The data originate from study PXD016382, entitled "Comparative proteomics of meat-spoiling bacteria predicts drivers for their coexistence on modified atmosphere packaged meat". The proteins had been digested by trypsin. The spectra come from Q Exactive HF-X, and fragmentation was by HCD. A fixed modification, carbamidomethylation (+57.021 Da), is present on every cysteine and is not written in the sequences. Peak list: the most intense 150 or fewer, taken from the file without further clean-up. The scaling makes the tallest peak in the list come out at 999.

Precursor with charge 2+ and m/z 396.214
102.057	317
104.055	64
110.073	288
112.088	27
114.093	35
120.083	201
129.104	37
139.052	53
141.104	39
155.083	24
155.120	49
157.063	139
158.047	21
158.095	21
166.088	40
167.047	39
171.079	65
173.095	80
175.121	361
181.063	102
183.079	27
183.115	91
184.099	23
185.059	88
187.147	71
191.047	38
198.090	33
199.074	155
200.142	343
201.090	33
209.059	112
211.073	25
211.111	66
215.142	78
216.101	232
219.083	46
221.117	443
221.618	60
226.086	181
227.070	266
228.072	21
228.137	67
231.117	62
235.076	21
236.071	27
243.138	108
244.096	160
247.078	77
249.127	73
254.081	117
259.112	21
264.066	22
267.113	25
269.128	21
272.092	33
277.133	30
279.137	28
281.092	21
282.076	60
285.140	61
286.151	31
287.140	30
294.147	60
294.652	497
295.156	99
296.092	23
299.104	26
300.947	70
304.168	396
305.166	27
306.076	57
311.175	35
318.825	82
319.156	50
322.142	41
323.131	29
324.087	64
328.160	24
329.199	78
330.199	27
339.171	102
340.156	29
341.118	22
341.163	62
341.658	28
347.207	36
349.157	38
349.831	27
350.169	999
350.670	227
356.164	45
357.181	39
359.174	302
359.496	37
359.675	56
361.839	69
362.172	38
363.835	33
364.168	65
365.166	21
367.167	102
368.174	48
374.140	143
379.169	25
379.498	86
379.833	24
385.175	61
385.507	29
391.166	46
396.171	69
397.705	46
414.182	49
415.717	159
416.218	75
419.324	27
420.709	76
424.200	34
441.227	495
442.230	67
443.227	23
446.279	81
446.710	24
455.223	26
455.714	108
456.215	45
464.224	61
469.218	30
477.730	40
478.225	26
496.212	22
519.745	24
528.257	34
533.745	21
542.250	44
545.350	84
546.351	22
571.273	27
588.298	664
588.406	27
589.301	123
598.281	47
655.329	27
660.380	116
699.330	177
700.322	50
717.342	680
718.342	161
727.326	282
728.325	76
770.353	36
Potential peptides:
* MDVVATR | 0.90
Mods: none | Elemental formula: C32H58N10O11S | Explained intensity: 7% | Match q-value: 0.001 | Species: Carnobacterium divergens | Neutral mass: 790.413 Da | Residues the ladder does not order: A5-T6
Ions assigned:
- 175.12: y1 +R
- 347.21: y3 +AT
- 446.28: y4 +V
- 545.35: y5 +V
- 660.38: y6 +D
- 247.08: b2 +MD
- 158.10: y1-17
- 329.20: y3-18
- 219.08: a2
- 104.06: immonium M
- 112.09: immonium R-17
- 330.20: y3-18 isotope
- 546.35: y5 isotope